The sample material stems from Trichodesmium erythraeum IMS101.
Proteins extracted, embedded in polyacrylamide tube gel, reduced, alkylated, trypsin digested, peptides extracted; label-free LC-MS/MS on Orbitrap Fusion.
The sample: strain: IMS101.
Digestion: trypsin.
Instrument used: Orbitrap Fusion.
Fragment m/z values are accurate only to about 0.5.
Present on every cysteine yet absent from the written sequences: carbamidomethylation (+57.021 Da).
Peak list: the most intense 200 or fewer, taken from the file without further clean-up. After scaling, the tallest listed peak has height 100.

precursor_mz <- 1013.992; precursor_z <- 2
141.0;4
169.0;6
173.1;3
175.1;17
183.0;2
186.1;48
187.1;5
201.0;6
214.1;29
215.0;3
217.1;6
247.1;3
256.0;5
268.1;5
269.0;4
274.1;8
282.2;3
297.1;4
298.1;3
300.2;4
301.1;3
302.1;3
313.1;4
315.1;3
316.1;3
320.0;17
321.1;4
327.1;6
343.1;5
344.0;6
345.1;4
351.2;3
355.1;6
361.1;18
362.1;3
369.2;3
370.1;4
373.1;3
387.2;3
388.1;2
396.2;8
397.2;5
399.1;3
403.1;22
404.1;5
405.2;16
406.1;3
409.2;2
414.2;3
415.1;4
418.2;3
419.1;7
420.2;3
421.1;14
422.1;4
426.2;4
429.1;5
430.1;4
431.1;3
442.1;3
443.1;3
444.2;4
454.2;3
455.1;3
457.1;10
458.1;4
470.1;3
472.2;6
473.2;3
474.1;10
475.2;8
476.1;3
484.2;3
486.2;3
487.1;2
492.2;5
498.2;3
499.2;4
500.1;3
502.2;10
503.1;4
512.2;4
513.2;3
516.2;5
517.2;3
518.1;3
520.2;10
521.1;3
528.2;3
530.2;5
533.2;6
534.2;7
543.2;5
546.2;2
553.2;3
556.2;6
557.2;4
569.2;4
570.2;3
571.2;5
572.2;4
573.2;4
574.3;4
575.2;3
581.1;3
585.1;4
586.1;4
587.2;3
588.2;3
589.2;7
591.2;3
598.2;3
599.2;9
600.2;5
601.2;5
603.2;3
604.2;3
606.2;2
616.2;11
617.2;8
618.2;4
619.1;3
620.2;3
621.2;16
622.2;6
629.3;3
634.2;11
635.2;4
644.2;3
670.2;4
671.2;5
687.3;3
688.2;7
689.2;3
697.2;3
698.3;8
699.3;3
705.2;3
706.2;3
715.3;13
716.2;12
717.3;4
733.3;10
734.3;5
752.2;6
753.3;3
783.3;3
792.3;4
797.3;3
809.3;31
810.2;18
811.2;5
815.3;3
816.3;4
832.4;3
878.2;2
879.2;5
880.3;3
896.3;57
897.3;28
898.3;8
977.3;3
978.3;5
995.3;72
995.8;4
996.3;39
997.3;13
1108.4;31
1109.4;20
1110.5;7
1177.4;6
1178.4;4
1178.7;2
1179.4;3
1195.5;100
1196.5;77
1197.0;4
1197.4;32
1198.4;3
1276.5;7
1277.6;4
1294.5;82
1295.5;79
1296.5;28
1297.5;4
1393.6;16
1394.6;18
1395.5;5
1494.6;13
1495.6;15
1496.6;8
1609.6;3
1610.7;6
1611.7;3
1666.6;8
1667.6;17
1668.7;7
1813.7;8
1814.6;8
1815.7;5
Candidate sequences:
1) NVFGDTVVSIVSGMSETER, probability 99%
Chemical formula: C85H139N23O32S
Theoretical neutral mass: 2025.9677 Da
Matched intensity: 52%
Cleavages seen: 16 of 18
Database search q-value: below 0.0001
Taxon: Trichodesmium erythraeum
Observed mass: 2025.969 Da
Labelled peaks: 175.1 -> y1; 186.1 -> a2; 214.1 -> b2; 343.1 -> b3-H2O; 344.0 -> b3-NH3; 361.1 -> b3; 362.1 -> b3 isotope; 387.2 -> y3-H2O; 405.2 -> y3; 406.1 -> y3 isotope; 418.2 -> b4; 533.2 -> b5; 534.2 -> y4; 606.2 -> a6; 616.2 -> b6-H2O; 621.2 -> y5; 622.2 -> y5 isotope; 634.2 -> b6; 635.2 -> b6 isotope; 705.2 -> a7; 715.3 -> b7-H2O; 733.3 -> b7; 752.2 -> y6; 753.3 -> y6 isotope; 809.3 -> y7; 810.2 -> y7 isotope; 815.3 -> b8-NH3; 832.4 -> b8; 896.3 -> y8; 897.3 -> y8 isotope; 995.3 -> y9; 1108.4 -> y10; 1109.4 -> y10 isotope; 1195.5 -> y11; 1196.5 -> y11 isotope; 1294.5 -> y12; 1295.5 -> y12 isotope; 1393.6 -> y13; 1494.6 -> y14; 1495.6 -> y14 isotope; 1666.6 -> y16